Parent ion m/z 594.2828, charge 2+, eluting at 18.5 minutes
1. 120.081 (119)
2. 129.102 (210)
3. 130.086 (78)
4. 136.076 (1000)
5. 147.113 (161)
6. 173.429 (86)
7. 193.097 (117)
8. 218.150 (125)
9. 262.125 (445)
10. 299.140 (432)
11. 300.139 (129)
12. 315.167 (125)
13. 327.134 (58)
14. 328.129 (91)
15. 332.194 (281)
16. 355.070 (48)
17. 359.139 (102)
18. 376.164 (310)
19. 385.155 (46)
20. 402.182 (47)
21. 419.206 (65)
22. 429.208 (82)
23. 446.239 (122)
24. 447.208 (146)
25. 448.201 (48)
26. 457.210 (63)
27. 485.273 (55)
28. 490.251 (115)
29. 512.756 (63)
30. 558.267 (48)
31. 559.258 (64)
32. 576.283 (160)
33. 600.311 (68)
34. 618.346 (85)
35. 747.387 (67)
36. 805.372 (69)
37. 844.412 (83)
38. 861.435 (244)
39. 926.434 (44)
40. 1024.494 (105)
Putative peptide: YYNEKLDDK [0.99]
Elemental formula: C53H78N12O19
Calculated mass: 1186.5506 Da
Mass error: +0.4 ppm
Explained intensity: 48%
Bonds covered: 7 of 8
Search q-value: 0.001
Protein: DegT/DnrJ/EryC1/StrS aminotransferase family protein (degT, D5RFH1)
Residues: 296-304
Taxon: Fusobacterium nucleatum
Stretches of unproven order: L6-D7
Interpreted peaks:
  129.102 y1-18
  130.086 y1-17
  136.076 imm(Y)
  147.113 y1
  299.140 a2
  327.134 b2
  485.273 int(NEKL)
  490.251 y4
  512.756 y8^2
  618.346 y5
  747.387 y6
  844.412 y7-17
  861.435 y7
  926.434 b7
  1024.494 y8

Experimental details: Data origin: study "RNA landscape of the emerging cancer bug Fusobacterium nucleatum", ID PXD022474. This one is from Fusobacterium nucleatum subsp. nucleatum ATCC 23726. The sample: strain: ATCC 23726. Digested with trypsin. The peptide ions were fragmented by HCD; the mass spectrometer was Orbitrap Fusion.